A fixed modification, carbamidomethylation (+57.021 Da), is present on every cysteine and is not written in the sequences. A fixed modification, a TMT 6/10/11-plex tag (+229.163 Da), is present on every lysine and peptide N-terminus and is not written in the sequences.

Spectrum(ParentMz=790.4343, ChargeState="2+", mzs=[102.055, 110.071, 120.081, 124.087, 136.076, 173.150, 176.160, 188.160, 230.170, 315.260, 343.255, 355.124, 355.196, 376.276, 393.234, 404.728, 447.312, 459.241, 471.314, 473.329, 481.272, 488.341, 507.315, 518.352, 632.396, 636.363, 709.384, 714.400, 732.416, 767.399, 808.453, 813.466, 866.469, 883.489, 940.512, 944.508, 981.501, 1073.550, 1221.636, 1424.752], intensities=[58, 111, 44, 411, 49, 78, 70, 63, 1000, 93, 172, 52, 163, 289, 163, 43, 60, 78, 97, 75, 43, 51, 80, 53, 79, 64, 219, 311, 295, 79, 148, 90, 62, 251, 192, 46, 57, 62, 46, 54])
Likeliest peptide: LQQDVMEMK
Confidence: 0.99
Modified residues: only the fixed ones
Molecular formula: C62[13C]8H120N14[15N]2O20S2
Matched intensity: 47%
Bond coverage: 8 of 8
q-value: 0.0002
Protein's organism: Homo sapiens
Observed mass: 1578.854 Da
Fragment annotation: intact tag = 230.17 | b4 = 714.40 | y1 = 376.28 | b1 = 343.26 | b2 = 471.31 | a1 = 315.26 | b5 = 813.47 | y2 = 507.32 | y4 = 767.40 | y3 = 636.36 | y5 = 866.47 | b7 = 1073.55 | imm. E = 102.06 | y6 = 981.50 | b6 = 944.51

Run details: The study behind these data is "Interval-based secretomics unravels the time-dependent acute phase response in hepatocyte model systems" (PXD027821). Derived from Homo sapiens. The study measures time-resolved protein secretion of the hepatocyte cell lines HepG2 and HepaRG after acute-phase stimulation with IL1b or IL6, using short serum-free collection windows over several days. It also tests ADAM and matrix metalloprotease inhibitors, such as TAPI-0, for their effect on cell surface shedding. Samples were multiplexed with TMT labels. Experimental condition: material: secretome (cell culture supernatant). Proteins were digested with trypsin. MS instrument: Q Exactive.